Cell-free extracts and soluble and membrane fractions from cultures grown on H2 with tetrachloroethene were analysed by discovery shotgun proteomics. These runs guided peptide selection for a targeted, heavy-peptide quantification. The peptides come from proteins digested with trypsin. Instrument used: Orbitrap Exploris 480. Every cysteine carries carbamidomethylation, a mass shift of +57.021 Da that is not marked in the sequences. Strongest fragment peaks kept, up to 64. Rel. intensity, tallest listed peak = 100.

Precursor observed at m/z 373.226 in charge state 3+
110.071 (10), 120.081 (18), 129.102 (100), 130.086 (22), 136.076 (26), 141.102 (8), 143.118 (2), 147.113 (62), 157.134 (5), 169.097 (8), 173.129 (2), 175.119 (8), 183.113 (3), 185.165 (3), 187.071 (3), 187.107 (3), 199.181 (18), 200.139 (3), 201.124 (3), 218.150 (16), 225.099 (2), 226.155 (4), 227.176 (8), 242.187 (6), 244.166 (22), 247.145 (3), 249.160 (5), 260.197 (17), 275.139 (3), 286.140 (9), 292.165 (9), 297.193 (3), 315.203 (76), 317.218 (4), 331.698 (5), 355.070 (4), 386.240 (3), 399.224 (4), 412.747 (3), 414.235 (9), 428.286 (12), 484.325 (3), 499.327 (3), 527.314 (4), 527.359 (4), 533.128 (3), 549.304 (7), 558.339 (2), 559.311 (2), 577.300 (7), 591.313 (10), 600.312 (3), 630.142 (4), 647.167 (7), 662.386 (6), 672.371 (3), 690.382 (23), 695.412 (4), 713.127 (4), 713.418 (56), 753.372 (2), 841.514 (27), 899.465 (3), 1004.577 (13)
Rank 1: IYKGEVLPAK
Probability: 99%
Other candidates: none close
Formula: C53H88N12O14 | Calculated monoisotopic mass: 1116.6543 Da | Share of listed intensity explained: 72% | Backbone bonds with an ion: 8 of 9 | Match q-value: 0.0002 | Termini: one end was not made by the enzyme | Stretches of unproven order: G4-E5
Fragment ions:
129.102,y(1)-H2O
130.086,y(1)-NH3
136.076,imm. Y
141.102,int PA-CO
147.113,y(1)
169.097,int PA
187.071,int GE
200.139,y(2)-H2O
201.124,y(2)-NH3
218.150,y(2)
249.160,a(2)
286.140,int GEV
292.165,int YK
297.193,y(3)-H2O
315.203,y(3)
399.224,int GEVL
412.747,y(8)-NH3^2
414.235,int KGEV
428.286,y(4)
527.359,y(5)
591.313,b(5)
662.386,a(6)
672.371,b(6)-H2O
690.382,b(6)
695.412,y(7)-H2O
713.418,y(7)
841.514,y(8)
1004.577,y(9)